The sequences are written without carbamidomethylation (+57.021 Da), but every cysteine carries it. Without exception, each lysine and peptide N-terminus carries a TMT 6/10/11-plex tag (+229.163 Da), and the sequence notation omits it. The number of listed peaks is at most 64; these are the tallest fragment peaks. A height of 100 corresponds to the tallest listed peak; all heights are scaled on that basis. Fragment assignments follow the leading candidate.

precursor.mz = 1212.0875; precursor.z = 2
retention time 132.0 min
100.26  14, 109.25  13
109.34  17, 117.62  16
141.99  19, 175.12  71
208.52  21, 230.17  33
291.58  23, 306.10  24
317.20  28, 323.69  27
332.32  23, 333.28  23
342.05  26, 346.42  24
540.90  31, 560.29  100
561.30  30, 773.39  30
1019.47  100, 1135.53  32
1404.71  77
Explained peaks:
- 175.12: y1 +R
- 561.30: y5
- 1135.53: y11
- 1404.71: y14 +IGV
- 317.20: b1 +S
- 560.29: b4 +GAD
- 773.39: b6 +VN
- 1019.47: b8 +MD
- 230.17: intact tag
Possible sequences:
- SGADVNMDIGVSGFGPESAIDR, probability 90%
Modified residues: only the fixed ones; Formula: C99[13C]4H164N27[15N]O37S; Bonds covered: 7 of 21; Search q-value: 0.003; Source protein: EGF-like domain-containing protein (LRP2, A0ABI8A380); Measured neutral mass: 2422.160 Da; Residues whose order the peaks leave open: G2-D4, V5-N6, M7-D8, I9-V11, S12-E17, S18-D21

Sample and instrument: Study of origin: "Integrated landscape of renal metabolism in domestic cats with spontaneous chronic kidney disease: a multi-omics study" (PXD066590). In terms of species, the sample is from Felis catus. Recorded for this sample: material: kidney cortex. Proteolysis was carried out with trypsin. The experiment used Orbitrap Fusion Lumos as its mass spectrometer.